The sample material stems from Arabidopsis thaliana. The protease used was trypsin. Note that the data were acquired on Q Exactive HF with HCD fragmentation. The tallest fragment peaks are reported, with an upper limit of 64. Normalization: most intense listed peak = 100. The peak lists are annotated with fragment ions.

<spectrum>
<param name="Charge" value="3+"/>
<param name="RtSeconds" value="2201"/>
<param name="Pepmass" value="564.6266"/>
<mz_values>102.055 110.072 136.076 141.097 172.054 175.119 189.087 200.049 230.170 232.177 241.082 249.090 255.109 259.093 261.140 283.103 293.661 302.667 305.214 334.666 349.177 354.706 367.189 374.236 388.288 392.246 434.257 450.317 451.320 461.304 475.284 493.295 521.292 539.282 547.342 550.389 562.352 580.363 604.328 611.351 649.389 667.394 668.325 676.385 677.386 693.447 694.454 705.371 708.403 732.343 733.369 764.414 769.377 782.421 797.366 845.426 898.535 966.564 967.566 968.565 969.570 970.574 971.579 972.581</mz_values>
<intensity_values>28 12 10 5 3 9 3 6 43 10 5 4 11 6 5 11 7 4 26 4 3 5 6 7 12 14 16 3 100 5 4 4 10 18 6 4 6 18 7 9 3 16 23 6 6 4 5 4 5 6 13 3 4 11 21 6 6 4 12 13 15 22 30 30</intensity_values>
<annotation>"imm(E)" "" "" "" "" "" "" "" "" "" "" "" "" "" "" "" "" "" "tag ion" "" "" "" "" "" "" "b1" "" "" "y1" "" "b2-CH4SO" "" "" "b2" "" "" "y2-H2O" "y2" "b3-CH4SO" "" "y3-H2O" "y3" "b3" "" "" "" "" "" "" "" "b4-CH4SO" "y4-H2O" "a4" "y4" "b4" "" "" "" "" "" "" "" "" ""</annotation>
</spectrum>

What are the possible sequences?
[TMTpro]-SM[Oxidation]EELDSEK[TMTpro]
Estimated confidence: 0.99

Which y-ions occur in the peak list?
y1, y2, y3 and y4.

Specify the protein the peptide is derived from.
Ferredoxin--nitrite reductase, chloroplastic (NIR1, Q39161), residues 95 to 103 (shared; other genes: 3).

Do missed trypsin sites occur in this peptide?
None present.